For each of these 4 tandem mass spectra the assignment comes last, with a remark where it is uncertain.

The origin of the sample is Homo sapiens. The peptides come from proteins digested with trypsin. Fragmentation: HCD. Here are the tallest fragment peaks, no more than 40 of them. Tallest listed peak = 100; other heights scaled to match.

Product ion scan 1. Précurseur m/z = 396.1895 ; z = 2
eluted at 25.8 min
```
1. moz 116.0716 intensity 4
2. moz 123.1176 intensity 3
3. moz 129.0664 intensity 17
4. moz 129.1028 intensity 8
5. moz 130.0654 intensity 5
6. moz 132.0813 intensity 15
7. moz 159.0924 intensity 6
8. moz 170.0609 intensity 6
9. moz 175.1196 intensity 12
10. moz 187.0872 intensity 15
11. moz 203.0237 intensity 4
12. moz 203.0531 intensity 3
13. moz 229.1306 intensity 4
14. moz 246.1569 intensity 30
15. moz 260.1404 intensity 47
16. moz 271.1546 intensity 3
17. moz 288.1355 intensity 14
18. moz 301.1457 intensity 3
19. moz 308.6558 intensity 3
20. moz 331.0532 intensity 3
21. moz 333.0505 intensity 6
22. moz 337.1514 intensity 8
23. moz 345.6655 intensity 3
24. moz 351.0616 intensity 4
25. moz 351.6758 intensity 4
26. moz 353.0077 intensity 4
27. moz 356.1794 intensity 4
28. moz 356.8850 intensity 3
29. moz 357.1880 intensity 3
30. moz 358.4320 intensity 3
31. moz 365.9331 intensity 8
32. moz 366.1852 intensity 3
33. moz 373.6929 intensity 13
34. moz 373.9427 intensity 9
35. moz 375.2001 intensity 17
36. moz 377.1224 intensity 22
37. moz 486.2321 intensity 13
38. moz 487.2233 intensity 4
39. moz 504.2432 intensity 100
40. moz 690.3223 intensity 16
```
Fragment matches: y4 504.24; a2 260.14; y2 246.16; y3 375.20; y5 690.32; b2 288.14; y4-H2O 486.23; y1 175.12; y5-NH3²⁺ 337.15; imm(W) 159.09; y2-NH3 229.13; y3-H2O 357.19; y5²⁺ 345.67
Putative peptide: TWEEAR
Assignment confidence: confident
Mods: none
Theoretical neutral mass: 790.3610 Da
Error: +4.4 ppm
Bond coverage: 5 of 5
Measured neutral mass: 790.364 Da
Order not fixed by the main ion series: none

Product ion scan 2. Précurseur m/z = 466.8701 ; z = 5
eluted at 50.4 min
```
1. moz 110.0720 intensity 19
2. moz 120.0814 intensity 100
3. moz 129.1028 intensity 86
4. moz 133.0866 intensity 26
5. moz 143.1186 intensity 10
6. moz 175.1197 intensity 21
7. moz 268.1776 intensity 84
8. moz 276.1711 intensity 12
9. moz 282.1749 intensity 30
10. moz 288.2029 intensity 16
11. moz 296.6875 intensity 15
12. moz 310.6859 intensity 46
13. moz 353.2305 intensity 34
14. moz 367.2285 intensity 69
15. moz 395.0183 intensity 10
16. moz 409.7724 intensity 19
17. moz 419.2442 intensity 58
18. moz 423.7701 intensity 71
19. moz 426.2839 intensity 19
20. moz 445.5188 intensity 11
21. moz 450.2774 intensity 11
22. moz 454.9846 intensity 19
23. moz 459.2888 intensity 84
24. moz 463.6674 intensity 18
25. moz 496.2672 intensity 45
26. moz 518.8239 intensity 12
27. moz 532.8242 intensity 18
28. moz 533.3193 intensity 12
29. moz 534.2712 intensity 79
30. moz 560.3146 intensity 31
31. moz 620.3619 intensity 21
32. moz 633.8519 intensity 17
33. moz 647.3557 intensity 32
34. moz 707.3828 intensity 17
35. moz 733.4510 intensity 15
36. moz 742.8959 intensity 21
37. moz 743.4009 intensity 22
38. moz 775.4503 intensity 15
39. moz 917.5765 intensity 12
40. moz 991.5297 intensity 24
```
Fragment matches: imm(F) 120.08; b9²⁺ 459.29; y4 534.27; b8²⁺ 423.77; b7²⁺ 367.23; y3 419.24; b6²⁺ 310.69; y8²⁺ 496.27; y5 647.36; y9²⁺ 560.31; b5²⁺ 282.17; y8 991.53; y12²⁺ M+1 743.40; y12²⁺ 742.90; y1 175.12; b6 620.36; imm(H) 110.07; b4 426.28; b10²⁺ 532.82; y10²⁺ 633.85; y11²⁺ 707.38; y2 288.20; b7 733.45; y6 775.45; b9 917.58; int. FK 276.17
Putative peptide: VRLGHGLLAFFKSEKLDMIR
Assignment confidence: confident
Mods: none
Theoretical neutral mass: 2329.3093 Da
Error: +2.1 ppm
Bond coverage: 15 of 19
Measured neutral mass: 2329.314 Da
Order not fixed by the main ion series: V1-G4, S13-E14

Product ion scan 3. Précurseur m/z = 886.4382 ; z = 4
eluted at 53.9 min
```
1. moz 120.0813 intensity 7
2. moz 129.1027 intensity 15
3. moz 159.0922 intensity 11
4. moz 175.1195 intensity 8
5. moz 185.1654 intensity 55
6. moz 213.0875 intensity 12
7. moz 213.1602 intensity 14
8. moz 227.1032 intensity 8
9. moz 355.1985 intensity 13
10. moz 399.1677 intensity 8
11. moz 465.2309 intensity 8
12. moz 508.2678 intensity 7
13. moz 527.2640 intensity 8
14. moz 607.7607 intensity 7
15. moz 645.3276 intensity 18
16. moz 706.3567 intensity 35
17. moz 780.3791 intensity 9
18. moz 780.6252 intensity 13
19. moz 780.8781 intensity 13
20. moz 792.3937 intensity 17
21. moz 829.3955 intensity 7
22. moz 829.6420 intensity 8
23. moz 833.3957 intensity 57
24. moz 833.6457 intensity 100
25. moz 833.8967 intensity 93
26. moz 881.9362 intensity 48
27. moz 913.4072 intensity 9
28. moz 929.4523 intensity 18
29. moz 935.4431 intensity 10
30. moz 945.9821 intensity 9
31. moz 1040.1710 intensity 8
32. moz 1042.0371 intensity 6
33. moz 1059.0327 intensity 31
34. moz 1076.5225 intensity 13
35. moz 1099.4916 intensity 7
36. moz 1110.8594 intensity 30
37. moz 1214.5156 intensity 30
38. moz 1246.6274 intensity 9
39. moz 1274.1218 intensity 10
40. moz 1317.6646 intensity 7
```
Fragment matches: y26⁴⁺ M+1 833.65; y26⁴⁺ M+2 833.90; y26⁴⁺ 833.40; a2 185.17; y14²⁺ 881.94; y17³⁺ 706.36; y17²⁺ 1059.03; y26³⁺ 1110.86; y4 645.33; y6 929.45; y5 792.39; b2 213.16; y7 1076.52; int. PEK 355.20; int. PD 213.09; imm(W) 159.09; y22³⁺ 935.44; y9 1246.63; y15²⁺ 945.98; int. PDW 399.17; y1 175.12; y24³⁺ 1040.17; y6²⁺ 465.23; int. PDWK 527.26; int. PE 227.10; y3 508.27; imm(F) 120.08; y10 1317.66
Putative peptide: VIPDWKEQEWDPEKPNAYAGIFHFHFWR
Assignment confidence: confident
Mods: none
Theoretical neutral mass: 3541.6996 Da
Error: +6.8 ppm
Bond coverage: 14 of 27
Measured neutral mass: 3541.724 Da
Order not fixed by the main ion series: V1-I2, P3-D4, W5-K6, E7-D11, P12-E13, P15-Y18, G20-I21, F26-W27

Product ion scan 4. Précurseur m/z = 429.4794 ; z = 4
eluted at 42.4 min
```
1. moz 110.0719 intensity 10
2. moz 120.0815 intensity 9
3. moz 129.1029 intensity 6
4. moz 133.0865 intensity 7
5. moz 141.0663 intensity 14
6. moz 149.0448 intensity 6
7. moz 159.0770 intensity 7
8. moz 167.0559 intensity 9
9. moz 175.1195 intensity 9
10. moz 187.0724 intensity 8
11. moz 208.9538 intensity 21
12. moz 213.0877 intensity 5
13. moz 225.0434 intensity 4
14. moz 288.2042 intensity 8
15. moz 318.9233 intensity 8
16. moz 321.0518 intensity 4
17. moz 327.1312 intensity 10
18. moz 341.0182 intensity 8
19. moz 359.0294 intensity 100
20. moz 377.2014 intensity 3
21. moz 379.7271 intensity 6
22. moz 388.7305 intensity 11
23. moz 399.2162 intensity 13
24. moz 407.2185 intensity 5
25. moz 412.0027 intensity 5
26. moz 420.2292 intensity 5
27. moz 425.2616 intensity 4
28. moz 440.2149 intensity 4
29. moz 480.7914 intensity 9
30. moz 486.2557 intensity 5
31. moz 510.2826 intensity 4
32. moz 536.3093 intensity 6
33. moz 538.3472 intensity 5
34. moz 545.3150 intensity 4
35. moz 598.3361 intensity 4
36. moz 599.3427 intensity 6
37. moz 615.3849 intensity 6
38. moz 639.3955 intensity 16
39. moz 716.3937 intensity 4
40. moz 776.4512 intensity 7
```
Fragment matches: y5 639.40; y6²⁺ 388.73; int. PDN 327.13; imm(H) 110.07; y8²⁺ 480.79; y1 175.12; y2 288.20; b2 187.07; y6 776.45; a2 159.08; y6-H2O²⁺ 379.73; y9-H2O²⁺ 536.31; y4 538.35; y12²⁺ 716.39; y3 425.26; int. PDNL 440.21; y13³⁺ 510.28; y9²⁺ 545.32
Putative peptide: ADPDNLQ[Deamidated]ALHTLHLR
Assignment confidence: leaning
Alternatives: ADPDN[Deamidated]LQALHTLHLR [doubtful]
The fragments leave the site open.
Measured neutral mass: 1713.888 Da